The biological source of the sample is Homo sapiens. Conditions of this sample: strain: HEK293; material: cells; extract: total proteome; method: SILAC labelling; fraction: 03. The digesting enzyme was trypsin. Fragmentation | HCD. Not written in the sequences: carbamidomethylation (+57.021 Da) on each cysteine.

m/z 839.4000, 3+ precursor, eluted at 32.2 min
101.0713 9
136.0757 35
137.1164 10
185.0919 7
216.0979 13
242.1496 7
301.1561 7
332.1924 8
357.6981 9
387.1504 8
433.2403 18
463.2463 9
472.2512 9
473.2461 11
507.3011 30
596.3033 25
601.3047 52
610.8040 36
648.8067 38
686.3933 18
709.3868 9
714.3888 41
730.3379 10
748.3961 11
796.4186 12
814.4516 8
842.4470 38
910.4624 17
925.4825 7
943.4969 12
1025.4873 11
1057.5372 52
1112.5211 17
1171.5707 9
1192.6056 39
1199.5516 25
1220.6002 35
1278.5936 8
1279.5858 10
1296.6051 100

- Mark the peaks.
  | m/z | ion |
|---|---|
| 332.1924 | y3 +NAK |
| 433.2403 | y4 +T |
| 596.3033 | y5 +Y |
| 709.3868 | y6 +L |
| 796.4186 | y7 +S |
| 910.4624 | y8 +N |
| 1025.4873 | y9 +D |
| 1112.5211 | y10 +S |
| 1199.5516 | y11 +S |
| 1296.6051 | y12 +P |
| 648.8067 | y12^2 |
| 730.3379 | y13^2 +Y |
| 473.2461 | b5 |
| 601.3047 | b6 +Q |
| 301.1561 | b6^2 |
| 714.3888 | b7 +L |
| 357.6981 | b7^2 |
| 842.4470 | b8 +Q |
| 943.4969 | b9 +T |
| 472.2512 | b9^2 |
| 1057.5372 | b10 +N |
| 1220.6002 | b11 +Y |
| 610.8040 | b11^2 |
| 1278.5936 | y12-18 |
| 1279.5858 | y12-17 |
| 925.4825 | b9-18 |
| 463.2463 | b9-18^2 |
| 686.3933 | a7 |
| 814.4516 | a8 |
| 1192.6056 | a11 |
| 185.0919 | int PS |
| 216.0979 | int TN |
| 242.1496 | int QL |
| 387.1504 | int PSSD |
| 101.0713 | imm. Q |
| 136.0757 | imm. Y |

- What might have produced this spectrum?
  #1 ARSSAQLQTNYPSSDNSLYTNAK	fairly high

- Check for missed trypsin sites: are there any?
  Yes; the enzyme missed 1, after R2.

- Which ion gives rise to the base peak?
  At m/z 1296.6051 the ion is y12, which denotes the last 12 residues (PSSDNSLYTNAK), charge 1+.

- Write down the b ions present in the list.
  b5, b6, b7, b8, b9, b10 and b11.